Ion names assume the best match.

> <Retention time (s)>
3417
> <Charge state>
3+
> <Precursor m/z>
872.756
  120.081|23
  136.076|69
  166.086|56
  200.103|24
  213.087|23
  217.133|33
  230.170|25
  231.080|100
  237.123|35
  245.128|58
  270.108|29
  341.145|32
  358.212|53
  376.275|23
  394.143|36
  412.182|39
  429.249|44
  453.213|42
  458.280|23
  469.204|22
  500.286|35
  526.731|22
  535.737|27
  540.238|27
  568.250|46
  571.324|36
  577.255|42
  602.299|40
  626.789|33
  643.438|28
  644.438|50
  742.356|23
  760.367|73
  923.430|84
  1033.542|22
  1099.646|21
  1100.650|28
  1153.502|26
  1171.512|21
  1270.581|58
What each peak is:
166.086 y1
237.123 y2
602.299 b4
760.367 b6
923.430 b7
1171.512 b9
1270.581 b10
742.356 b6-H2O
1153.502 b9-H2O
200.103 internal AAG
270.108 internal GPD
341.145 internal AGPD
358.212 internal PFL
412.182 internal PDAQ
429.249 internal PFLA
500.286 internal PFLAA
571.324 internal PFLAAA
120.081 imm. F
136.076 imm. Y
230.170 intact tag
Top candidate: [+229.1629]-DAADGTYM[+15.9949]TVPFLAAAAGPDAQAF
ID confidence: good
Not ruled out: none
Molecular formula: C114[13C]4H175N26[15N]O38S
Calculated monoisotopic mass: 2615.2417 Da
Intensity explained: 54%
Bond coverage: 7 of 23
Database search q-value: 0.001
Neutral mass: 2615.246 Da
Cleavage: one end was not made by the enzyme

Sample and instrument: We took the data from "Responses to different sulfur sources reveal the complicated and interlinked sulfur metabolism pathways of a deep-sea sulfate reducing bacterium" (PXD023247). The sample derives from Oceanidesulfovibrio marinus. Sample details: run type: fraction series; strain: CS1; material: cells. Proteins were cut into peptides with trypsin. Mass spectrometer Q Exactive Plus, fragmentation HCD.